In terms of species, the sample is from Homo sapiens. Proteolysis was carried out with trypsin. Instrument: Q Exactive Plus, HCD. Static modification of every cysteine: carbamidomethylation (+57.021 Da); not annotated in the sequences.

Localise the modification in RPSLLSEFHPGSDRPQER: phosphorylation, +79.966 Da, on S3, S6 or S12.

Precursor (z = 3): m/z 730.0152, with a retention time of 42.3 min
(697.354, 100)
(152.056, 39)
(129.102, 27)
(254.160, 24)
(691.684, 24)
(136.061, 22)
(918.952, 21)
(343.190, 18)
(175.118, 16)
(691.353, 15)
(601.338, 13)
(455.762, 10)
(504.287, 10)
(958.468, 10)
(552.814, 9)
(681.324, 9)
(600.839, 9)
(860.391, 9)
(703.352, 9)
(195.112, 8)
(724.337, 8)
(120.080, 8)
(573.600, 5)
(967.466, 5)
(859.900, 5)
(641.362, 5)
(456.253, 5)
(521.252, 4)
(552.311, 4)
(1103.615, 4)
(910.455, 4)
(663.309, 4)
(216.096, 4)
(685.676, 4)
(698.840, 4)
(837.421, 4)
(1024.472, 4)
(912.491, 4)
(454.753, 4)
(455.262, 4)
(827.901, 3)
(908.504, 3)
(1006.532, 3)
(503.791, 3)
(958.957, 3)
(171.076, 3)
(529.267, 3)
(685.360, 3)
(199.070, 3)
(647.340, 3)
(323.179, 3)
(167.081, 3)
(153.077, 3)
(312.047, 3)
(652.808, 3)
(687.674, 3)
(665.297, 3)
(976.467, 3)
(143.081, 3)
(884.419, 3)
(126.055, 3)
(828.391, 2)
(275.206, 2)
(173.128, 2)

The modification sits at S3, so the peptide is RPS[Phospho]LLSEFHPGSDRPQER. S3, not S6, is consistent with b(5) at 647.340 and y(14)++ at 827.901. The modification must be on S3, not on S12, to fit y(9)++ at 521.252, y(11)++ at 663.309 and y(14)++ at 827.901.

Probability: 85%
Could also be: RPSLLS[Phospho]EFHPGSDRPQER 10%
Interpreted peaks (top candidate): 697.354 [p-H3PO4+++]; 254.160 [b(2)]; 918.952 [y(16)-H3PO4++]; 343.190 [y(5)++]; 175.118 [y(1)]; 958.468 [b(17)-H3PO4++]; 703.352 [b(13)-H3PO4++]; 724.337 [p-NH3+++]; 120.080 [F immonium]; 967.466 [y(17)-H3PO4++]; 521.252 [y(9)++]; 663.309 [y(11)++]; 1024.472 [y(9)-NH3]; 912.491 [b(8)-H3PO4]; 827.901 [y(14)++]; 529.267 [y(4)]; 685.360 [y(5)]; 647.340 [b(5)]; 323.179 [b(3)-H3PO4]